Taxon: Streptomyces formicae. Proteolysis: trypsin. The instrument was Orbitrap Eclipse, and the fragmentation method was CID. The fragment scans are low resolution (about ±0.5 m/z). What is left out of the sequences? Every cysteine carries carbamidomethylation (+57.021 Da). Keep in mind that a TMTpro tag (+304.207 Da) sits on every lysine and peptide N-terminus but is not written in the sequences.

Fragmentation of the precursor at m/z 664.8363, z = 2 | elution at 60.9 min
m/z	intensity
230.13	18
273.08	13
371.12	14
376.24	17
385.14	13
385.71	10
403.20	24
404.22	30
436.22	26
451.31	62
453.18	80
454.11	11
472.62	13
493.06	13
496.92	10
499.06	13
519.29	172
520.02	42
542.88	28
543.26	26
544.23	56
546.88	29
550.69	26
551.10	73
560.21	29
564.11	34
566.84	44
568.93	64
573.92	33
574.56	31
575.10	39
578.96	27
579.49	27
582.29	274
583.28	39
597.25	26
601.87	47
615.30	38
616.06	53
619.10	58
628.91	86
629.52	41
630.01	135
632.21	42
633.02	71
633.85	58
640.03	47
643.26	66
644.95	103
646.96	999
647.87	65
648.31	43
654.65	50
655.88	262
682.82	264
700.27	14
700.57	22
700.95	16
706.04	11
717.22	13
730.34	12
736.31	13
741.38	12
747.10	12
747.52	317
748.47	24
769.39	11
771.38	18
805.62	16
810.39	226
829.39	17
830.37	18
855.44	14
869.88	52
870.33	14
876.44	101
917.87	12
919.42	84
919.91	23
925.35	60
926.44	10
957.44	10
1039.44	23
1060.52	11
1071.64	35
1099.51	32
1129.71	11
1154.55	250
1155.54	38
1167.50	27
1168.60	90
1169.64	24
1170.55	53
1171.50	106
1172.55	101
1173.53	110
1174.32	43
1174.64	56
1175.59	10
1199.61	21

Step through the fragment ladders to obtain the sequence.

Precursor m/z 664.8363, charge 2+, neutral mass 1327.658 Da.

y ladder, read from the C-terminal end, beginning with water plus a proton (19.018):
y ion 453.18: +434.16 = unidentified residues
y ion 582.29: +129.11 = E
y ion 810.39: +228.10 = a gap that could be D + L/I, or E + V, or M + P, or N + N
y ion 925.35: +114.96 = D
How far from the last y ion to MH+? 403.32 = V with the terminal +304.21

b series | from N-terminus | start H+ (1.007):
b1 404.22: +403.21 = V with the terminal +304.21
b2 519.29: +115.07 = D
b4 747.52: +228.23 = a gap that could be D + L/I, or E + V, or M + P, or N + N
b5 876.44: +128.92 = E
b6 1039.44: +163.00 = Y
b7 1154.55: +115.11 = D
Between the last b ion and the whole peptide (MH+ - H2O): 156.10 = R

Together the steps give VD[gap 228.23]EYDR, with each open stretch written as its mass.

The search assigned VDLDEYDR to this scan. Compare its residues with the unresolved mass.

228.23 = LD (calculated 228.111)
Calculated mass 1327.658 Da; observed 1327.658 Da.

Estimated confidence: 99%
Annotation: {"747.52": "b(4)", "582.29": "y(4)", "655.88": "prec-H2O^2", "1154.55": "b(7)", "810.39": "y(6)", "519.29": "b(2)", "876.44": "b(5)", "453.18": "y(3)", "925.35": "y(7)", "583.28": "y(4) M+1", "1155.54": "b(7) M+1", "404.22": "b(1)", "436.22": "y(3)-NH3", "748.47": "b(4) M+1", "1039.44": "b(6)", "454.11": "y(3) M+1", "926.44": "y(7) M+1"}